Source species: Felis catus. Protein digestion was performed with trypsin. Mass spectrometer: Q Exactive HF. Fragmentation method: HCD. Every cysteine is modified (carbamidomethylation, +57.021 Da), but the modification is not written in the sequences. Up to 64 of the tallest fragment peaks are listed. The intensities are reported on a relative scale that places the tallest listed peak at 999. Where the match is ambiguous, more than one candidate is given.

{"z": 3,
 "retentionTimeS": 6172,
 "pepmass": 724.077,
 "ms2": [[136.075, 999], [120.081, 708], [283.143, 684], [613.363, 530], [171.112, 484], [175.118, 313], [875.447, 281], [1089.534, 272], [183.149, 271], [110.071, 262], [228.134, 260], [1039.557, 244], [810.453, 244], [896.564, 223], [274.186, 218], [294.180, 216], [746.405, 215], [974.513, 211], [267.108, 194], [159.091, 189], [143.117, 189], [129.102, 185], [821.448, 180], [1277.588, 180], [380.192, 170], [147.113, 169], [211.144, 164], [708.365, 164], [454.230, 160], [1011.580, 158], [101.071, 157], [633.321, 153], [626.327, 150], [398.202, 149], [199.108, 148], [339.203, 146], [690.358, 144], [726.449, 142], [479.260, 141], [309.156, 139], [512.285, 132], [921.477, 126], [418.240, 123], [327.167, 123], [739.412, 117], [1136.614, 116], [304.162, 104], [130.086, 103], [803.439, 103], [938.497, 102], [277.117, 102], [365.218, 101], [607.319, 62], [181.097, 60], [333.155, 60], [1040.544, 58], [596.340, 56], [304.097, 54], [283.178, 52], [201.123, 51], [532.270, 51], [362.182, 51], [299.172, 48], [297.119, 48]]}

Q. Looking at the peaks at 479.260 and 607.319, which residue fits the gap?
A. The match is glutamine (Q): gap 128.059, residue mass 128.059.

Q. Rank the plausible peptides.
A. HEIVQTLPLQDGLIPLEVR (0.99)

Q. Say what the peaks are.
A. y1 = 175.12, y2 = 274.19, y5 = 613.36, y6 = 726.45, y9 = 1011.58, b2 = 267.11, b3 = 380.19, b4 = 479.26, b5 = 607.32, b5++ = 304.16, b6 = 708.37, b7 = 821.45, y5-NH3 = 596.34, b3-H2O = 362.18, b6-H2O = 690.36, b7-H2O = 803.44, int(PLQ) = 339.20, int(PLQD) = 454.23, imm(Q) = 101.07, imm(H) = 110.07
Apparently also in the isolation window: VAGMDVELTVEER, 2+, precursor 724.35. Ions: b2 = 171.11, b3 = 228.13, y4 = 532.27, y5 = 633.32, y6 = 746.41, y7 = 875.45, y8 = 974.51, y9 = 1089.53